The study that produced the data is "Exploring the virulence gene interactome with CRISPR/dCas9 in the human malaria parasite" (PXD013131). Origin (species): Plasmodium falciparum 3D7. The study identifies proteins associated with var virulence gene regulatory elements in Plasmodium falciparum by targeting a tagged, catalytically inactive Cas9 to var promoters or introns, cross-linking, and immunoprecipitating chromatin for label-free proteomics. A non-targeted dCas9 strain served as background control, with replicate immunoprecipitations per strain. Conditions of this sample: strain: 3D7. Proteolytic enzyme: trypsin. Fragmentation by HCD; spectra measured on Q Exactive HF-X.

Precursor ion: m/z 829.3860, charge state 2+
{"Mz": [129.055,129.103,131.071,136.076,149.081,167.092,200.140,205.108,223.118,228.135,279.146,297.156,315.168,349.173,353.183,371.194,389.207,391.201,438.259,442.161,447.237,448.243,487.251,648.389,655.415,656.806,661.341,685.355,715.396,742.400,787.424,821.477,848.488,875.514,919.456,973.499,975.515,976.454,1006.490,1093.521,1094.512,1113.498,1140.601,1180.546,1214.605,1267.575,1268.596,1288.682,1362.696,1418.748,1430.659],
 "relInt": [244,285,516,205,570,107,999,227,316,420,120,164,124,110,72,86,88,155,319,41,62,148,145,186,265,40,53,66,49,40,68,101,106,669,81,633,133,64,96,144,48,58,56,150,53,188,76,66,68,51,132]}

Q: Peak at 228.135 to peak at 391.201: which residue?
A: The residue mass of tyrosine (Y) is 163.063, which matches the gap of 163.066.

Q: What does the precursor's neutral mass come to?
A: (m/z − 1.00728) × 2 = 1656.757 Da.

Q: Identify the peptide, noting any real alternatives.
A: NIYSSSSSGNNVVDSK
Confidence: 0.99

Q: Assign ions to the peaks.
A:
- y1-H2O, 129.103
- imm Y, 136.076
- a2, 200.140
- b2, 228.135
- y3, 349.173
- b3, 391.201
- y4, 448.243
- y9, 919.456
- y10, 1006.490
- y11, 1093.521
- y12, 1180.546
- y13, 1267.575
- y14, 1430.659

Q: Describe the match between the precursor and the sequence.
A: Calculation gives m/z 829.3868, hence an error of -1.0 ppm.

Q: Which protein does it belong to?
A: Protein transport protein Sec24A (PF3D7_1361100, C0H5J6), residues 485 to 500.